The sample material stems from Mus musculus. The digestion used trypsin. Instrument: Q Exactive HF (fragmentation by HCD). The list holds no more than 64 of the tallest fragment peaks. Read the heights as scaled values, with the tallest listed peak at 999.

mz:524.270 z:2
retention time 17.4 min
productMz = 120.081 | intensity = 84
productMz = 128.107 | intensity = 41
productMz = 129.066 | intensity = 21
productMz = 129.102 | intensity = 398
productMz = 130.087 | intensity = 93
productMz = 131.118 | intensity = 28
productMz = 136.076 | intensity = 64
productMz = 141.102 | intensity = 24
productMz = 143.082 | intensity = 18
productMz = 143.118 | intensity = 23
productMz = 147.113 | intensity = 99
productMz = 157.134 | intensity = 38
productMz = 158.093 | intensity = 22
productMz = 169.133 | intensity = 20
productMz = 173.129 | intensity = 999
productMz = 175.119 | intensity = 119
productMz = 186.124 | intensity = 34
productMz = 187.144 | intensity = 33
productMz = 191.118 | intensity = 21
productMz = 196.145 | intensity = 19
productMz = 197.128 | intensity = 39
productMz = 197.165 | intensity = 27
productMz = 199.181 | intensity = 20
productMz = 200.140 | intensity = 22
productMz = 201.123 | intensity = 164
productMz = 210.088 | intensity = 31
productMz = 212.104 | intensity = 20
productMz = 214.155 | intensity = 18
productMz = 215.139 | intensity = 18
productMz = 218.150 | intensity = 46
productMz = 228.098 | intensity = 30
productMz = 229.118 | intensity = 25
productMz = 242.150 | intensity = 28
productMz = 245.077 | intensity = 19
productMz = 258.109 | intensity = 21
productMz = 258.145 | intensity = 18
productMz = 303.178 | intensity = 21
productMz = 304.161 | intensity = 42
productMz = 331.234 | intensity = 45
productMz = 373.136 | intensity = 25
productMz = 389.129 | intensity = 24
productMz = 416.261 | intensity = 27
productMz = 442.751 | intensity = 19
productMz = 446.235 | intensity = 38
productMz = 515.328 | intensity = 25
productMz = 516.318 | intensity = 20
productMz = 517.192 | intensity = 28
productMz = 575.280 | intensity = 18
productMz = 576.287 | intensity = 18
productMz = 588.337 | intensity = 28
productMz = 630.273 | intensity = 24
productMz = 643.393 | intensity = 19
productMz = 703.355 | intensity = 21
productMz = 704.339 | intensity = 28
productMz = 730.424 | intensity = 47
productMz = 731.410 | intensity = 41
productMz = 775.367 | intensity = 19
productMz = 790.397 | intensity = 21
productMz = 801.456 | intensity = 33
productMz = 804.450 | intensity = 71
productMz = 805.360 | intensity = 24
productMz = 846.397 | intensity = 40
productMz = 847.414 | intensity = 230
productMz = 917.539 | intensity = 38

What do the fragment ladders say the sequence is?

The precursor at m/z 524.270, charge 2+, has a neutral mass of 1046.525 Da.

Reading the y ions from the C-terminus, with water plus a proton (19.018) as the start:
y1 147.113: +128.095 = K
y2 218.150: +71.037 = A
y3 331.234: +113.084 = L/I
y5 588.337: +257.103 = a gap consistent with A + W, or E + Q
y6 703.355: +115.018 = D
y7 790.397: +87.042 = S
y8 847.414: +57.017 = G
From the end of the y ladder to the whole peptide (MH+): 200.12 = a gap consistent with L/I + S, or T + V

b ions in order from the N-terminus, measured from a proton (1.007):
b2 201.123: +200.116 = a gap consistent with L/I + S, or T + V
b3 258.145: +57.022 = G

These steps get as far as <gap 200.116>GSD<gap 257.103>LAK, leaving the gaps open. Any L could be I.

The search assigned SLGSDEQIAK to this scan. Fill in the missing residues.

200.116: SL, 200.116 by calculation
257.103: EQ, 257.101 by calculation
Its calculated mass is 1046.524 Da, and the precursor gives 1046.525.

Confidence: secure
Marked peaks: 147.113 (y1) | 218.150 (y2) | 331.234 (y3) | 588.337 (y5) | 703.355 (y6) | 790.397 (y7) | 847.414 (y8) | 201.123 (b2) | 258.145 (b3) | 129.102 (y1-H2O) | 130.087 (y1-NH3) | 200.140 (y2-H2O) | 173.129 (a2) | 214.155 (int(QI-CO)) | 242.150 (int(QI)) | 245.077 (int(DE)) | 258.109 (int(EQ)) | 373.136 (int(DEQ)) | 389.129 (int(GSDE))